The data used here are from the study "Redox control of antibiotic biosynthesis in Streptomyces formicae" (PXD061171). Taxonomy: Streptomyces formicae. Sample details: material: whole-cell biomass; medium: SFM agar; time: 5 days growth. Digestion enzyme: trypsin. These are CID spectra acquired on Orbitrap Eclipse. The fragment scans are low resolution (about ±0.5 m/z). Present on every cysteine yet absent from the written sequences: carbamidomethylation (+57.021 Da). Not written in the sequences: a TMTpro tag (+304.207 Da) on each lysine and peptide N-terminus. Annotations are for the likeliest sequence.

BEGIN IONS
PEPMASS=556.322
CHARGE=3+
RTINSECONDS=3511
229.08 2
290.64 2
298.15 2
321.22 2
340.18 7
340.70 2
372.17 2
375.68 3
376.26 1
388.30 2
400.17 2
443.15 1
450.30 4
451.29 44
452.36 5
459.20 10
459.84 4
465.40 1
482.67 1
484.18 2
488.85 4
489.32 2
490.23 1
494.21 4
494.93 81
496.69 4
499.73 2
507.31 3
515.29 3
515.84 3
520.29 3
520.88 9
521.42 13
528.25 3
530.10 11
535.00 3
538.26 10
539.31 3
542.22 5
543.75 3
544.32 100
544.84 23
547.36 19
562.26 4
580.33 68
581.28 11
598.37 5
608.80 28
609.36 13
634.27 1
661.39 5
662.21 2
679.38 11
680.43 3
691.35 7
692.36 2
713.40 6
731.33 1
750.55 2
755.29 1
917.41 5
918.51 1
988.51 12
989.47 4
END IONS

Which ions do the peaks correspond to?
451.29 is y1, 580.33 is y2, 679.38 is y3, 340.18 is y3²⁺, 375.68 is y4²⁺, 488.85 is y6²⁺, 691.35 is b4, 917.41 is b6, 459.20 is b6²⁺, 988.51 is b7, 494.93 is b7²⁺, 544.32 is b8²⁺, 608.80 is b9²⁺, 562.26 is y2-H2O, 661.39 is y3-H2O, 450.30 is b6-H2O²⁺, 452.36 is y1 M+1, 581.28 is y2 M+1, 662.21 is y3-H2O M+1, 680.43 is y3 M+1, 692.36 is b4 M+1, 918.51 is b6 M+1, 989.47 is b7 M+1

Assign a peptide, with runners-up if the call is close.
GITDPEAVEK
P(correct): 99%

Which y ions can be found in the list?
y1, y2, y3, y4 and y6.

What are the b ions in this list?
b4, b6, b7, b8 and b9.

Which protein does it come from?
Putative lipoprotein (KY5_5598, A0A291QGH7), residues 182 to 191.